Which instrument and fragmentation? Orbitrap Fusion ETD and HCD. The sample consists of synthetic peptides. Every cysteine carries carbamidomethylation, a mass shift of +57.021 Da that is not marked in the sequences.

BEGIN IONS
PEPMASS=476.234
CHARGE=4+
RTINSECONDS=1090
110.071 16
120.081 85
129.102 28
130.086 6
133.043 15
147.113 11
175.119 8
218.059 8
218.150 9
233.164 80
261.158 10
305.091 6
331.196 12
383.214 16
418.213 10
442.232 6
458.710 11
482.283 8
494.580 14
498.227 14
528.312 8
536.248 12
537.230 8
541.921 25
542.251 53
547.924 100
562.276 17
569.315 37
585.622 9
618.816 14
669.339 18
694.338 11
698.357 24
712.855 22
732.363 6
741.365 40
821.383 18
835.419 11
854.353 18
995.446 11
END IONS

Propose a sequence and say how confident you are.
{"FICGSTLKCHESVHAR": "very high"}

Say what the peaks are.
  547.924 y14+++
  120.081 imm(F)
  233.164 a2+
  741.365 y13++
  569.315 y5+
  698.357 y6+
  712.855 y12++
  669.339 y11++
  821.383 y14++
  562.276 y9++
  110.071 imm(H)
  383.214 y3+
  133.043 imm(C(cam))
  494.580 y13+++
  618.816 y10++
  498.227 y8++
  995.446 y8+
  835.419 y7+
  418.213 y7++
  261.158 b2+
  585.622 y15+++
  218.059 CG internal
  175.119 y1+
  482.283 y4+
  305.091 CGS internal
  732.363 y13-H2O++

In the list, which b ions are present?
b2.

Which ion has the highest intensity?
The ion y14+++ accounts for m/z 547.924: the last 14 residues (CGSTLKCHESVHAR), charge 3+.